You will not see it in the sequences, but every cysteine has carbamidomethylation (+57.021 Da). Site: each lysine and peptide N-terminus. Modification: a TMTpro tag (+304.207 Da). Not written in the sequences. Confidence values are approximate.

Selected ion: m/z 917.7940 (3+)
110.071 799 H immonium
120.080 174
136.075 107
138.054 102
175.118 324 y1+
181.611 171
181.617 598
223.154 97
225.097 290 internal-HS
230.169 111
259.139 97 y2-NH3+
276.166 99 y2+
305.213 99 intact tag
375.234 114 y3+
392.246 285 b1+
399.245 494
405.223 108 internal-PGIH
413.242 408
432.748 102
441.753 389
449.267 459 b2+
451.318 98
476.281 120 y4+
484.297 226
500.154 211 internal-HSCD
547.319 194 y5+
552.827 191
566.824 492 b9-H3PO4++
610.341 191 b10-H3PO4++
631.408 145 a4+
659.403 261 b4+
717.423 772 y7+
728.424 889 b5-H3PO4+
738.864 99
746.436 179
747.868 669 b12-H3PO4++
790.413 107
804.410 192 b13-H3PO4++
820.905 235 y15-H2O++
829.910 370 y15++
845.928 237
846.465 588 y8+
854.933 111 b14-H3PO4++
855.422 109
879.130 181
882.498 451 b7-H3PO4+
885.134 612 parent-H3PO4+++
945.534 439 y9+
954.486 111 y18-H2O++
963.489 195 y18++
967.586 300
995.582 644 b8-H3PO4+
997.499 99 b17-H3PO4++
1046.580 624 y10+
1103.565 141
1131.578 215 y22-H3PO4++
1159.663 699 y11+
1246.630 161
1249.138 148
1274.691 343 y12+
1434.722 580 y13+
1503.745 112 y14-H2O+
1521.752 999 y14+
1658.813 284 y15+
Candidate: SGPIS[Phospho]PGIHSCDLTVEGLATVTR (0.99)
Mods: phosphorylation on S5
Mass error: -1.2 ppm
Intensity explained: 75%
Bond coverage: 18 of 22
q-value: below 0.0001
From protein: tRNA-specific adenosine deaminase 1 (ADAT1, Q9BUB4)
Residues the ladder does not order: P3-I4, P6-I8, G17-L18

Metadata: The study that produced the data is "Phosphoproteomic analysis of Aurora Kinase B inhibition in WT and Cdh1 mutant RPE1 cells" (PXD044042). This sample is of Homo sapiens origin. Sample details: strain: RPE1; material: cells; tmt mix: wild type and Cdh1 mutant, barasertib and untreated. The enzyme used for digestion was trypsin. Fragmentation by HCD; spectra measured on Orbitrap Eclipse.